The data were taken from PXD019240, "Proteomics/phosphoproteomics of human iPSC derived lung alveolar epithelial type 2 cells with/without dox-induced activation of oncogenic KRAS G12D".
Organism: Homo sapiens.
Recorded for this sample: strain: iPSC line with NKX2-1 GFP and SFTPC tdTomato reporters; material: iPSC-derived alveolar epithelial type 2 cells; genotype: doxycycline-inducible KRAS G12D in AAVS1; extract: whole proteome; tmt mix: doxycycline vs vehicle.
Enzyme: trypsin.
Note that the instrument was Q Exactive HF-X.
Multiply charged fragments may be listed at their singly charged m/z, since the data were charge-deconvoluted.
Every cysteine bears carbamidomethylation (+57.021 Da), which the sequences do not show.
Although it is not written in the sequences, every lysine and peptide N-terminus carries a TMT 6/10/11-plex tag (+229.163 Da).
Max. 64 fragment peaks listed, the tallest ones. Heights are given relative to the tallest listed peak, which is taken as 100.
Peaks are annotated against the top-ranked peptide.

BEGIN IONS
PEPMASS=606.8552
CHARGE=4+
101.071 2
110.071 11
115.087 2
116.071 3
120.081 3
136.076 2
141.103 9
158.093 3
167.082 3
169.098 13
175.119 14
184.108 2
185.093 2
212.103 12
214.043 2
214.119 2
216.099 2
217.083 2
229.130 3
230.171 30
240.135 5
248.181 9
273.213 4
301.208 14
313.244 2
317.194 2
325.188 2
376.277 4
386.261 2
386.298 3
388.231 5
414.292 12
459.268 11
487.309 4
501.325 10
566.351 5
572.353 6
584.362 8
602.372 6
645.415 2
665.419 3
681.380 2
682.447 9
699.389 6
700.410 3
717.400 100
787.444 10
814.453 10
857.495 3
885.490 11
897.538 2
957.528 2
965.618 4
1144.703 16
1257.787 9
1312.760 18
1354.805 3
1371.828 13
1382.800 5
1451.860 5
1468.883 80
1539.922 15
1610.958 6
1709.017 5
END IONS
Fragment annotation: 717.400 b5; 1468.883 y12; 230.171 intact tag; 1144.703 y9; 1539.922 y13; 175.119 y1; 301.208 b1; 169.098 internal PA; 1371.828 y11; 414.292 b2; 212.103 internal PN; 885.490 b7; 459.268 y5; 814.453 b6; 501.325 b3; 787.444 y8; 1257.787 y10; 682.447 internal PNLK; 141.103 internal PA-CO; 584.362 b4-H2O; 572.353 y6; 602.372 b4; 699.389 b5-H2O; 1610.958 y14; 1451.860 y12-NH3; 388.231 y4; 240.135 internal PAA; 273.213 a1; 857.495 a7; 700.410 y7; 158.093 y1-NH3; 1354.805 y11-NH3; 229.130 y2-NH3; 386.298 a2; 101.071 imm(Q); 184.108 internal PN-CO; 325.188 internal PNL; 897.538 internal PNLKSQ; 216.099 internal SQ; 214.119 internal AAA; 317.194 y3; 217.083 internal TD
Top candidate: ALSTDPAAPNLKSQLAAAAR (99%)
Mods: only the fixed ones | Chemical formula: C100[13C]8H184N28[15N]2O32 | Calculated mass: 2423.3902 Da | Mass error: +0.6 ppm | Intensity explained: 84% | Backbone bonds with an ion: 18 of 19 | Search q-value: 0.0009 | Neutral mass: 2423.392 Da